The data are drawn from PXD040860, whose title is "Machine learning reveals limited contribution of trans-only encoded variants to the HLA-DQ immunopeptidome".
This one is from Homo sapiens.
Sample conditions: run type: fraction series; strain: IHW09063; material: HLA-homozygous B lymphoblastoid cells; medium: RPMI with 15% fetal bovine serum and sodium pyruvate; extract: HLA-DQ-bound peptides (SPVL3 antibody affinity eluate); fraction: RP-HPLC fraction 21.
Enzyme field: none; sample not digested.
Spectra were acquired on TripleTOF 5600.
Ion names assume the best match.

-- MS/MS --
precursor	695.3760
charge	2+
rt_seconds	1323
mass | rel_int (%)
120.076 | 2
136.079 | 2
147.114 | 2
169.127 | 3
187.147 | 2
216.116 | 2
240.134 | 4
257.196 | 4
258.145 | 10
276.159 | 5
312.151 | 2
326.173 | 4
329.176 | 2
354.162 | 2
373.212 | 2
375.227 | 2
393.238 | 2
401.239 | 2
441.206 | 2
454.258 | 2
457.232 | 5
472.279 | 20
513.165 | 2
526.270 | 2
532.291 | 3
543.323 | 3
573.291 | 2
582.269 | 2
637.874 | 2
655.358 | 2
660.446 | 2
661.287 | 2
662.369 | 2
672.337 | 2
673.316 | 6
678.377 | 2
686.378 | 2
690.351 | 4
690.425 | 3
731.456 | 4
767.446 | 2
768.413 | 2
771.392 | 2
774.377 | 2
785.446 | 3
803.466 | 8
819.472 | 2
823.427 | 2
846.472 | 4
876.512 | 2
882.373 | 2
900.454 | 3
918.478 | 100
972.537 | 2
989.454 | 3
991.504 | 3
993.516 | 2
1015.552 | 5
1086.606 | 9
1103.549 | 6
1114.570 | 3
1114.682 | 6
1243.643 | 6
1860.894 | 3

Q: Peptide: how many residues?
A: It contains 12 residues.

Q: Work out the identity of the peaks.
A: 918.478 (b8), 472.279 (y4), 258.145 (y2-18), 803.466 (b7), 1243.643 (b11), 276.159 (y2), 1015.552 (b9), 326.173 (internal-LDP), 690.351 (b6), 532.291 (b4), 785.446 (b7-18), 900.454 (b8-18), 147.114 (y1), 637.874 (y11^2), 375.227 (y3), 441.206 (internal-DPVE), 454.258 (y4-18), 686.378 (prec-18^2), 672.337 (b6-18), 662.369 (a6)

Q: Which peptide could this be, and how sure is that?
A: {"DLFRGTLDPVEK": "99%"}

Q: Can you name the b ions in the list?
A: b4, b6, b7, b8, b9 and b11.

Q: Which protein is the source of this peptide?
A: Heat shock cognate 71 kDa protein (HSPA8, P11142), residues 308 to 319.

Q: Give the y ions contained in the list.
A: y1, y2, y3, y4 and y11.